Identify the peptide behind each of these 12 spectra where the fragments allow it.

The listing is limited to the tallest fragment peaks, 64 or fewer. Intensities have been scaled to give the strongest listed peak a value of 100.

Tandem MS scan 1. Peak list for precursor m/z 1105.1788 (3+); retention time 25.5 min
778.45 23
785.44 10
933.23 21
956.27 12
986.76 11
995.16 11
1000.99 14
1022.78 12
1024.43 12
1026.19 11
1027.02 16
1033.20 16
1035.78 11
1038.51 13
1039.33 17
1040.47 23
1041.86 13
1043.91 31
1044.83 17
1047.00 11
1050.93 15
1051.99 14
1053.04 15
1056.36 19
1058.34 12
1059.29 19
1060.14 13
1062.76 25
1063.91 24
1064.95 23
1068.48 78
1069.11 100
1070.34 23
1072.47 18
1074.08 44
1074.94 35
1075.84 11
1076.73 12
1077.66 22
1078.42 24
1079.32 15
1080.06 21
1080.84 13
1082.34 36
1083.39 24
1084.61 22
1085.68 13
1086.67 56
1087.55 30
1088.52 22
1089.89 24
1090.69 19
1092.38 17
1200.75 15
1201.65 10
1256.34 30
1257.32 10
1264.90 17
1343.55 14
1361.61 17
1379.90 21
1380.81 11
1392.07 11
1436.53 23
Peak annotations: 778.45 (y6) | 1343.55 (y11) | 933.23 (y16++) | 1200.75 (y21++) | 785.44 (b7) | 1086.67 (b10) | 1361.61 (b25++) | 1068.48 (b10-H2O) | 1087.55 (b10 isotope)
Top candidate: VVDKLDDQ[Deamidated]ATAYEHGDIVIEHADGEKC[Carbamidomethyl]ER (prob. 40%)

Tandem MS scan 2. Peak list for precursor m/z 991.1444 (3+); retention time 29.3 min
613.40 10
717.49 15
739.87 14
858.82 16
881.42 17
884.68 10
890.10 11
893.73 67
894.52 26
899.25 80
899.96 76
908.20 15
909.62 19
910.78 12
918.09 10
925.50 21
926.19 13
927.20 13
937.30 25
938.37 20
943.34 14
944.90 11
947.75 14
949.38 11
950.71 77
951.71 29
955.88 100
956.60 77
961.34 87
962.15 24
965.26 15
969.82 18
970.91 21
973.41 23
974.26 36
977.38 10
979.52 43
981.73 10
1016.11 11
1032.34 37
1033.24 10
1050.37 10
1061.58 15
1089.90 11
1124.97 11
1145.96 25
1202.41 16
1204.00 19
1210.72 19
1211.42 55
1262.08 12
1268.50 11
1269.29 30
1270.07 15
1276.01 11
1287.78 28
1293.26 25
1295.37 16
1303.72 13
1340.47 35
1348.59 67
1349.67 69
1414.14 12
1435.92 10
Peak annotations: no assignments
Top candidate: no reliable match

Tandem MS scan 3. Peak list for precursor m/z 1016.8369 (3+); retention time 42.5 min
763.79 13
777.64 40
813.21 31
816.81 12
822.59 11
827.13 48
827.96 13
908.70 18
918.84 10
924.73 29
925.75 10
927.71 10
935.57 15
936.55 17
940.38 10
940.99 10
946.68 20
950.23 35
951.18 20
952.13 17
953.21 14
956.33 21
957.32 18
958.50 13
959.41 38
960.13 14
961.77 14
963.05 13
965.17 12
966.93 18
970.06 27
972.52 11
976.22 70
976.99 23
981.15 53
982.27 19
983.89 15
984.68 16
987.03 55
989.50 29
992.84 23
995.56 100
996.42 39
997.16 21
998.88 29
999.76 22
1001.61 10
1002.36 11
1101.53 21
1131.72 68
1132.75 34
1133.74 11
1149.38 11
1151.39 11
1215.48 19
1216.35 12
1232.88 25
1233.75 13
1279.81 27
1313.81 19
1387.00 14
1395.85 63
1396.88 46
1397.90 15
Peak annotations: no assignments
Top candidate: unknown

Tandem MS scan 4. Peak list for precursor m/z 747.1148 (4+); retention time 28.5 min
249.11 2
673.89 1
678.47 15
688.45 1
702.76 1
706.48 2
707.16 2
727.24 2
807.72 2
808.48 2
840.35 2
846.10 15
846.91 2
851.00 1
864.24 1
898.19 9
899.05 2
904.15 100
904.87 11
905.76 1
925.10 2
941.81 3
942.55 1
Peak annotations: no assignments
Top candidate: unidentified

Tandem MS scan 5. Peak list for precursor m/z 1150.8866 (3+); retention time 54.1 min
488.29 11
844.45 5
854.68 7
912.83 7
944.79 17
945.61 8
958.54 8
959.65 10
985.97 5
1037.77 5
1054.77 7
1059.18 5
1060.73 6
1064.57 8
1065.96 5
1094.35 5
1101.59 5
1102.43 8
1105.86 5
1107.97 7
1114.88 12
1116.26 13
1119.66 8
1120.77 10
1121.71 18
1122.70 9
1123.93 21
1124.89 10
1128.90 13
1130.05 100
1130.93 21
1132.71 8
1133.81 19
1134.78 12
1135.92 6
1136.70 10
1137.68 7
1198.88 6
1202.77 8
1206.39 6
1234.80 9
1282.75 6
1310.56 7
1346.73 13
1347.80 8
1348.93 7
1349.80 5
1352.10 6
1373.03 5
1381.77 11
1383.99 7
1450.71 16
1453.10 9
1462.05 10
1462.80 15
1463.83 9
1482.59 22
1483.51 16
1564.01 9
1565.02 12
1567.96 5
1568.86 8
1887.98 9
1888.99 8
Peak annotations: 854.68 (y7) | 1054.77 (y9) | 1346.73 (y11) | 1887.98 (y16) | 944.79 (y16++) | 1198.88 (y20++) | 1482.59 (y26++) | 488.29 (b4) | 844.45 (b8) | 958.54 (b9) | 1202.77 (b11) | 1462.80 (b13) | 1564.01 (b14) | 1234.80 (b22++) | 1116.26 (y19-H2O++) | 1463.83 (b13 isotope) | 1888.99 (y16 isotope)
Top candidate: RSEN[Deamidated]GVISNPFFLTPEESVYEAEALM[Oxidation]GKYR (prob. 80%)

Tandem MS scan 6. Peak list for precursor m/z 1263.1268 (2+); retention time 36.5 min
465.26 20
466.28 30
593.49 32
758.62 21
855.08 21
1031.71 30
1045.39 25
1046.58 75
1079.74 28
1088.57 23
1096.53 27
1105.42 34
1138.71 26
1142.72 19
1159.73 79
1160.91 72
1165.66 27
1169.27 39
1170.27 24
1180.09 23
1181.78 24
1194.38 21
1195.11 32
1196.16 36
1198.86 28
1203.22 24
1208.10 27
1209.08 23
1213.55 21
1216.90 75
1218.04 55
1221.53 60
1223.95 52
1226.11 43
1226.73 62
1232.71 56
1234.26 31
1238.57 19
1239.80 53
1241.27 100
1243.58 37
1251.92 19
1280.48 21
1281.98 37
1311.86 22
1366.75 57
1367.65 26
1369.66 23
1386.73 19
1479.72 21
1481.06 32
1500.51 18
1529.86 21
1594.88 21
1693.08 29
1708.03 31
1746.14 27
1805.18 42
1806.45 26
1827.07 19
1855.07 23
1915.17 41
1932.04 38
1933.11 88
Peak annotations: no assignments
Top candidate: no peptide assigned

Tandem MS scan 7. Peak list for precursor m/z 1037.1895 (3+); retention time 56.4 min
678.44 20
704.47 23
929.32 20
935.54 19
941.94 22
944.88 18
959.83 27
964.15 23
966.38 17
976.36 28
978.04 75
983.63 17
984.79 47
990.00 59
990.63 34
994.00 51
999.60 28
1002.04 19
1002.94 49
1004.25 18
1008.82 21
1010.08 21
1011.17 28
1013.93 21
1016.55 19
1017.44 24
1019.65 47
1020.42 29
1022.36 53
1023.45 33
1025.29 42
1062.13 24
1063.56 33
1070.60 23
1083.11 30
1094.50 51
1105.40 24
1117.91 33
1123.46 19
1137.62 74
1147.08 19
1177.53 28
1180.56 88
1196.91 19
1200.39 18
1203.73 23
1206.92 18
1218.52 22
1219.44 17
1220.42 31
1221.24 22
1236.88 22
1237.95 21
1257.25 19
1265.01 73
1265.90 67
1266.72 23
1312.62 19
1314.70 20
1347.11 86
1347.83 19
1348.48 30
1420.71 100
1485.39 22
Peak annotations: 704.47 (y7) | 976.36 (y10) | 1105.40 (y11) | 1218.52 (y12) | 1008.82 (y19++) | 1180.56 (y22++) | 1236.88 (y23++) | 1265.01 (y24++) | 1347.11 (y25++) | 1420.71 (y26++) | 990.00 (y27+++) | 1094.50 (b10) | 1002.94 (b18++) | 1117.91 (b20++) | 1203.73 (b22++) | 1314.70 (y13-NH3) | 1219.44 (y12 isotope)
Top candidate: AAQM[Oxidation]YGIN[Deamidated]EVYLISHALLETGNGTSQLAK (prob. 70%)

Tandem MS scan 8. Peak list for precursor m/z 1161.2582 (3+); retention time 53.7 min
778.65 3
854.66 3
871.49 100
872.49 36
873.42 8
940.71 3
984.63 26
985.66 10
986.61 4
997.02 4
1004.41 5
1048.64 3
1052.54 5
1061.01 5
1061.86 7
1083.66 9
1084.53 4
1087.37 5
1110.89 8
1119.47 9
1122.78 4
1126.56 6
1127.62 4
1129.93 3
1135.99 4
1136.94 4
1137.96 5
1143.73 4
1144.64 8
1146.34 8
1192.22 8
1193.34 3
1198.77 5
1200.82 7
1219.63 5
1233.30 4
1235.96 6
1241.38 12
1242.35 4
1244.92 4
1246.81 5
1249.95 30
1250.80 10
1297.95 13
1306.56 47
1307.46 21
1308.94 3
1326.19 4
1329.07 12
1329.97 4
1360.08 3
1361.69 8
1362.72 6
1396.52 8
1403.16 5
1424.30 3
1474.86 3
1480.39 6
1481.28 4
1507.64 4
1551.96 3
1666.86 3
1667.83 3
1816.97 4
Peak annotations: 871.49 (y8) | 984.63 (y9) | 1083.66 (y10) | 1361.69 (y12) | 1474.86 (y13) | 778.65 (b7) | 1551.96 (b14) | 1666.86 (b15) | 1249.95 (b22++) | 1306.56 (b23++) | 1144.64 (b11-H2O) | 872.49 (y8 isotope) | 985.66 (y9 isotope) | 1084.53 (y10 isotope) | 1362.72 (y12 isotope) | 1667.83 (b15 isotope)
Top candidate: KLNIPIVGIVDTNC[Propionamide]DPDEIDYVIPANDDAIR (prob. 35%)

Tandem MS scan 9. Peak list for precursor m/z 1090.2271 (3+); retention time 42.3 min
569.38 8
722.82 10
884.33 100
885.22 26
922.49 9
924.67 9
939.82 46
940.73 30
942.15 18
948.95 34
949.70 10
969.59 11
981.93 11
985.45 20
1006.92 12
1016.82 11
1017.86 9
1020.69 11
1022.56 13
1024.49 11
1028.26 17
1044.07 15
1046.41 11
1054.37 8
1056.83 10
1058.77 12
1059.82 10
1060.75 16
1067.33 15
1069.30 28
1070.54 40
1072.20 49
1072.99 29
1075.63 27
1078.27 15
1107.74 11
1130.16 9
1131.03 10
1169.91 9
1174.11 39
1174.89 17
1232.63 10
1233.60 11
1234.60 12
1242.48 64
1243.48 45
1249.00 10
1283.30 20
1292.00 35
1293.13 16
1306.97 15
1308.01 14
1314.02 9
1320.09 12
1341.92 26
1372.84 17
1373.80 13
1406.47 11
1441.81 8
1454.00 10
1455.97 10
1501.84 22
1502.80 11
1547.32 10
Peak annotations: 1070.54 (y9) | 1169.91 (y10) | 1306.97 (y11) | 884.33 (y15++) | 948.95 (y16++) | 1130.16 (y19++) | 1174.11 (y20++) | 1242.48 (y21++) | 1292.00 (y22++) | 922.49 (b9) | 1372.84 (b13) | 1501.84 (b14) | 981.93 (b18++) | 1249.00 (b23++) | 1547.32 (b28++) | 1308.01 (y11 isotope) | 1373.80 (b13 isotope) | 1502.80 (b14 isotope)
Top candidate: SVEAAEVVHSTFDEPPEHHVKVAELLLER at M+1 (prob. 90%)
Share of listed intensity explained: 38%
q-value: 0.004

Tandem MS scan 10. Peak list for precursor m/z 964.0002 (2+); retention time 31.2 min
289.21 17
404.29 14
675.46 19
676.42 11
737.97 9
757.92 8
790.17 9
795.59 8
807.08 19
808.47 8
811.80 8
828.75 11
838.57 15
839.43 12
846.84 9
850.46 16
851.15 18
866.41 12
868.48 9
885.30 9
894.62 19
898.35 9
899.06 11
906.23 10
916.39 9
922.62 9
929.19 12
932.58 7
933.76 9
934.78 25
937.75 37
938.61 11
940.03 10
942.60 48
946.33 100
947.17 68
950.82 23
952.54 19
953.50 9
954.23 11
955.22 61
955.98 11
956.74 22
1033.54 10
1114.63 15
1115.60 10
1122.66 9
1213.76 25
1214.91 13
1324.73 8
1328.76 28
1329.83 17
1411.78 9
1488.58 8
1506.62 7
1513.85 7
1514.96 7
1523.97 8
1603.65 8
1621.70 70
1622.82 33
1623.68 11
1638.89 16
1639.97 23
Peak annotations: 289.21 (y2) | 404.29 (y3) | 675.46 (y6) | 838.57 (y7) | 1114.63 (y9) | 1213.76 (y10) | 1328.76 (y11) | 1513.85 (y13) | 807.08 (y14++) | 850.46 (y15++) | 1523.97 (b14) | 1638.89 (b15) | 795.59 (b8-H2O) | 955.22 (parent-H2O++) | 1115.60 (y9 isotope) | 1214.91 (y10 isotope) | 1329.83 (y11 isotope) | 1514.96 (y13 isotope)
Top candidate: QVSVGKDVYLYGTIN[Deamidated]NR (prob. 98%)
Share of listed intensity explained: 28%
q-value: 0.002

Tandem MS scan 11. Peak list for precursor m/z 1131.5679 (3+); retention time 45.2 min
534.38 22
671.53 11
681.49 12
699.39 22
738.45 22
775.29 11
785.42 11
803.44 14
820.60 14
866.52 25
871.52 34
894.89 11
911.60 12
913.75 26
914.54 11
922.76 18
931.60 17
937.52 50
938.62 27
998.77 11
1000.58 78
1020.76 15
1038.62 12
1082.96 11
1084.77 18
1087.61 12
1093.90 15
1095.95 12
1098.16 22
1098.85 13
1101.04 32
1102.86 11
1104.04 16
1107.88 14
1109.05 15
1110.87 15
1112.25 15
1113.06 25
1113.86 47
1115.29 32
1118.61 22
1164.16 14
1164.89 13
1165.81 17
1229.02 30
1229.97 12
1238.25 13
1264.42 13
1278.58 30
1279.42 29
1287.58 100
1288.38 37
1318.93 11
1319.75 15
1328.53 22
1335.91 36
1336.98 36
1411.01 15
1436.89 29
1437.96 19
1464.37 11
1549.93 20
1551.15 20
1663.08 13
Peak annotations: 681.49 (y6) | 738.45 (y7) | 866.52 (y8) | 937.52 (y9) | 1164.89 (y11) | 1278.58 (y12) | 1335.91 (y13) | 1436.89 (y14) | 1549.93 (y15) | 1663.08 (y16) | 1287.58 (y24++) | 1336.98 (y25++) | 1102.86 (y31+++) | 922.76 (b17++) | 1115.29 (b21++) | 1229.02 (b23++) | 1264.42 (b24++) | 1328.53 (b25++) | 803.44 (b8-NH3) | 913.75 (b17-H2O++) | 938.62 (y9 isotope) | 1279.42 (y12 isotope) | 1437.96 (y14 isotope)
Top candidate: SNN[Deamidated]GLSM[Oxidation]VPWGTKNQVILTGNNIAQGTFNATK (prob. 60%); alternatively SN[Deamidated]NGLSM[Oxidation]VPWGTKNQVILTGNNIAQGTFNATK (prob. 15%); alternatively SNNGLSM[Oxidation]VPWGTKN[Deamidated]QVILTGNNIAQGTFNATK (prob. 10%); alternatively SNNGLSM[Oxidation]VPWGTKNQ[Deamidated]VILTGNNIAQGTFNATK (prob. 5%)
Same sequence; the site is what is uncertain.

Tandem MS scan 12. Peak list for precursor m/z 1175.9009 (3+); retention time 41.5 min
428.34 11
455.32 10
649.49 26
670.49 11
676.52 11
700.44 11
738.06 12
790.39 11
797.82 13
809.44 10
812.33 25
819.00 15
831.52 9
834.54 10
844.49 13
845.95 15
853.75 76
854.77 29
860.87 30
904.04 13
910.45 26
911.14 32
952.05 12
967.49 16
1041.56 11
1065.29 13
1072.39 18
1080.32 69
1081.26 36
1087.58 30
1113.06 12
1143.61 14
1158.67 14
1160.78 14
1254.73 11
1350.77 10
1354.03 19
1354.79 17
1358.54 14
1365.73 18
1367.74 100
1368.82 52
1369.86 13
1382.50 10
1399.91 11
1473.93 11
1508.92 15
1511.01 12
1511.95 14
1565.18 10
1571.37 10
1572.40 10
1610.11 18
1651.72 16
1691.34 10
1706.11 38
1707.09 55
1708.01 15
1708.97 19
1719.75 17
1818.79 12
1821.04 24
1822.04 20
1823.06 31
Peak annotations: no assignments
Top candidate: no peptide assigned

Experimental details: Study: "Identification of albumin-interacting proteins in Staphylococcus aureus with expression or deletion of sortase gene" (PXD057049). The sample was obtained from Staphylococcus aureus. Sample conditions: genotype: wild type; treatment: albumin bait; extract: albumin pull-down. The protease here was trypsin. Spectra were acquired by CID fragmentation; the instrument was LTQ Orbitrap Elite. Expect fragment mass errors of up to 0.5 m/z.